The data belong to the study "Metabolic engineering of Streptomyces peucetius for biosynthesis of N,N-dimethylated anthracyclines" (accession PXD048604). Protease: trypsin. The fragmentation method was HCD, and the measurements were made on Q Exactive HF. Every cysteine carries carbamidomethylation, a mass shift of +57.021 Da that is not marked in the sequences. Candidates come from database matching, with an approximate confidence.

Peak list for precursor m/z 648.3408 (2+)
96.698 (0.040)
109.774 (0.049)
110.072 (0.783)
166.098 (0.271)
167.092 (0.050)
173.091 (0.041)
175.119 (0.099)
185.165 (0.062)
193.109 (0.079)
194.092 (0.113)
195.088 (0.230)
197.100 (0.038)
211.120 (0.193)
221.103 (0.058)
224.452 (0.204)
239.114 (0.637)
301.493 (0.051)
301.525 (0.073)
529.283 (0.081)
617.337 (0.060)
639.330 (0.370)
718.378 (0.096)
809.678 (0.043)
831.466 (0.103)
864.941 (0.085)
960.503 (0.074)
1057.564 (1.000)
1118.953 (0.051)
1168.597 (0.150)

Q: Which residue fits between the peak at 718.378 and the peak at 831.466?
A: Subtraction gives 113.088, which matches the residue mass of leucine or isoleucine (L/I) (113.084).

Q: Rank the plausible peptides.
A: HTPELTQNLSR (prob. 0.99)

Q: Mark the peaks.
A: 1057.564 is y9, 110.072 is imm(H), 239.114 is b2, 639.330 is precursor-H2O(2+), 211.120 is a2, 831.466 is y7, 175.119 is y1, 718.378 is y6, 529.283 is y9(2+), 960.503 is y8, 617.337 is y5, 221.103 is b2-H2O

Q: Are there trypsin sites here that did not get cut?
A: It has none.